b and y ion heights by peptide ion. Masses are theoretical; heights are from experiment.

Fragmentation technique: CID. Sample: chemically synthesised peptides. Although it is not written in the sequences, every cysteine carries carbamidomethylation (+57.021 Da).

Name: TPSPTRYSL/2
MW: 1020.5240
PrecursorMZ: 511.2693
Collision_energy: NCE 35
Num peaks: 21
199.108 425 b2
219.134 67 y2
286.140 150 b3
320.177 17 y5 2+
320.674 17 b6 2+
368.703 253 y6 2+
382.197 28 y3
383.193 9 b4
402.206 49 b7 2+
412.219 866 y7 2+
445.722 317 b8 2+
460.745 999 y8 2+
484.240 21 b5
538.298 41 y4
639.346 152 y5
640.341 100 b6
736.399 942 y6
803.405 53 b7
823.431 703 y7
890.437 63 b8
920.484 25 y8

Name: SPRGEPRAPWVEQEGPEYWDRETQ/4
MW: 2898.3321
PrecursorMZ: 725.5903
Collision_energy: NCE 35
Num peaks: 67
248.124 55 y2
264.132 1 b5 2+
284.488 11 b8 3+
341.193 10 b3
377.167 17 y3
378.865 1 b10 3+
390.709 18 b7 2+
398.215 2 b4
411.888 2 b11 3+
417.691 62 y6 2+
426.228 15 b8 2+
454.902 12 b12 3+
499.222 90 y7 2+
527.257 75 b5
533.268 64 y4
540.602 50 b14 3+
559.609 89 b15 3+
563.744 2 y8 2+
567.794 54 b10 2+
591.960 31 b16 3+
612.270 268 y9 2+
617.328 111 b11 2+
624.310 12 b6
634.975 450 b17 3+
640.781 89 y10 2+
648.295 252 y5
681.849 256 b12 2+
689.329 233 b18 3+
705.302 41 y11 2+
745.879 210 b13 2+
751.355 212 b19 3+
759.350 1 y18 3+
769.331 13 y12 2+
789.698 175 b20 3+
810.400 380 b14 2+
833.853 10 y13 2+
834.374 306 y6
834.716 306 y20 3+
838.911 632 b15 2+
841.732 75 b21 3+
851.448 15 b8
853.723 1 y21 3+
883.387 5 y14 2+
884.746 999 b22 3+
938.107 4 y23 3+
948.501 3 b9
951.958 734 b17 2+
976.427 19 y15 2+
997.437 99 y7
1024.953 26 y16 2+
1033.490 428 b18 2+
1060.471 11 y17 2+
1126.480 15 y8
1126.530 15 b19 2+
1134.580 6 b10
1138.522 1 y18 2+
1184.043 7 b20 2+
1187.048 1 y19 2+
1223.533 26 y9
1233.649 1 b11
1280.554 11 y10
1326.615 1 b22 2+
1362.691 1 b12
1377.139 1 b23 2+
1409.597 3 y11
1537.655 1 y12
1666.698 1 y13

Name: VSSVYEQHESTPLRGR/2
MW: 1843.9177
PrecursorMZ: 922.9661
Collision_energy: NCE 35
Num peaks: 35
373.208 19 b4
458.254 16 y8 2+
501.326 18 y4
526.783 104 y9 2+
530.241 95 b9 2+
536.271 16 b5
573.757 85 b10 2+
590.813 582 y10 2+
598.378 296 y5
624.281 19 b11 2+
655.334 56 y11 2+
665.314 93 b6
699.426 198 y6
729.349 78 b13 2+
736.866 190 y12 2+
786.400 999 y13 2+
786.458 999 y7
793.373 103 b7
807.400 156 b14 2+
829.916 387 y14 2+
835.910 151 b15 2+
873.432 294 y15 2+
930.432 270 b8
1052.560 101 y9
1059.474 873 b9
1146.506 375 b10
1180.618 147 y10
1247.554 111 b11
1309.661 36 y11
1344.607 8 b12
1457.691 46 b13
1472.724 31 y12
1571.792 32 y13
1613.792 191 b14
1670.813 192 b15

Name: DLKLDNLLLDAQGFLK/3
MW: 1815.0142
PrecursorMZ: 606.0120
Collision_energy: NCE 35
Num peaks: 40
204.136 1 y3 2+
229.118 35 b2
232.647 5 y4 2+
260.197 74 y2
293.166 1 b5 2+
296.676 14 y5 2+
332.195 18 y6 2+
350.187 3 b6 2+
357.213 63 b3
389.708 31 y7 2+
407.265 235 y3
446.250 301 y8 2+
463.271 594 b8 2+
464.287 368 y4
470.297 48 b4
502.792 111 y9 2+
519.813 602 b9 2+
559.334 19 y10 2+
577.327 304 b10 2+
585.324 46 b5
592.345 210 y5
612.845 24 b11 2+
616.356 5 y11 2+
663.382 259 y6
676.875 288 b12 2+
699.367 96 b6
705.385 108 b13 2+
730.411 8 y13 2+
778.409 999 y7
794.459 83 y14 2+
812.451 665 b7
835.462 520 b15 2+
891.493 801 y8
925.535 517 b8
1004.578 62 y9
1038.619 35 b9
1153.646 11 b10
1224.683 6 b11
1352.742 2 b12
1556.832 1 b14

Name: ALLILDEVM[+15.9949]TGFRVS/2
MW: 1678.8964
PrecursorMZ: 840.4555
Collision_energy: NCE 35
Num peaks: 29
298.213 28 b3
361.219 108 y3
407.200 1 y7 2+
411.297 51 b4
508.288 67 y4
521.255 1 y9 2+
524.381 56 b5
565.309 69 y5
635.311 4 y11 2+
639.408 30 b6
666.357 120 y6
691.853 18 y12 2+
738.400 999 b13 2+
748.395 19 y13 2+
768.450 43 b7
787.934 304 b14 2+
813.392 118 y7
867.519 72 b8
912.461 44 y8
1014.554 114 b9
1041.503 37 y9
1115.602 59 b10
1156.530 93 y10
1172.623 55 b11
1269.614 66 y11
1319.692 109 b12
1382.698 13 y12
1475.793 26 b13
1495.782 2 y13

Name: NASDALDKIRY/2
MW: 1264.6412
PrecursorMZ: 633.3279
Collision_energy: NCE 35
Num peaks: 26
182.081 4 y1
186.087 68 b2
273.119 22 b3
338.182 269 y2
347.698 14 y5 2+
388.146 93 b4
404.240 19 y6 2+
439.758 239 y7 2+
451.266 252 y3
459.183 148 b5
497.272 120 y8 2+
540.788 999 y9 2+
542.791 720 b10 2+
572.267 110 b6
576.306 356 y10 2+
579.361 802 y4
687.294 214 b7
694.388 453 y5
807.472 347 y6
815.389 34 b8
878.509 398 y7
928.473 130 b9
993.536 281 y8
1080.568 340 y9
1084.575 16 b10
1151.605 6 y10

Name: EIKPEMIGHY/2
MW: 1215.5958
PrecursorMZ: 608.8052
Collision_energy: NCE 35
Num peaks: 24
182.081 15 y1
243.134 19 b2
299.166 2 b5 2+
319.140 68 y2
371.229 19 b3
375.168 8 y6 2+
376.162 193 y3
421.228 3 b7 2+
423.694 34 y7 2+
468.282 15 b4
487.742 337 y8 2+
489.246 102 y4
518.268 498 b9 2+
544.284 347 y9 2+
597.324 12 b5
620.286 61 y5
728.365 26 b6
749.329 25 y6
841.449 57 b7
846.381 999 y7
898.470 41 b8
974.476 86 y8
1035.529 23 b9
1087.560 1 y9

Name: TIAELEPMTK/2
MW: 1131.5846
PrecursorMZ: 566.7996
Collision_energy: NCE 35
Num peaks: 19
215.139 275 b2
248.160 14 y2
286.176 84 b3
303.152 10 y5 2+
379.201 23 y3
415.219 103 b4
424.215 14 y7 2+
459.734 173 y8 2+
476.254 266 y4
516.276 30 y9 2+
528.303 126 b5
605.296 220 y5
657.345 185 b6
718.380 209 y6
754.398 8 b7
847.423 128 y7
885.439 16 b8
918.460 999 y8
986.486 158 b9

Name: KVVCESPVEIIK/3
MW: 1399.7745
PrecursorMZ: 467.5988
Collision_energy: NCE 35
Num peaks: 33
147.113 20 y1
187.144 18 y3 2+
228.171 19 b2
244.138 10 b4 2+
251.665 6 y4 2+
260.197 20 y2
308.660 65 b5 2+
327.239 90 b3
349.726 879 y6 2+
352.176 759 b6 2+
373.281 16 y3
393.242 120 y7 2+
400.702 41 b7 2+
450.236 79 b8 2+
457.763 73 y8 2+
487.270 60 b4
502.324 65 y4
514.758 35 b9 2+
537.779 36 y9 2+
571.300 61 b10 2+
587.313 20 y10 2+
601.392 62 y5
616.312 167 b5
627.842 84 b11 2+
636.847 12 y11 2+
698.445 999 y6
703.344 294 b6
785.477 78 y7
800.397 3 b7
899.466 2 b8
914.519 3 y8
1028.508 6 b9
1141.592 3 b10

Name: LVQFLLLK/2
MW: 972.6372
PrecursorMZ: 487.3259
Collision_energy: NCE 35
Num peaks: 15
147.113 15 y1
213.160 278 b2
260.197 67 y2
317.220 1 y5 2+
341.218 113 b3
373.281 63 y3
381.250 180 y6 2+
430.784 29 y7 2+
488.287 1 b4
601.371 37 b5
633.433 241 y5
714.455 59 b6
761.492 999 y6
827.539 60 b7
860.560 31 y7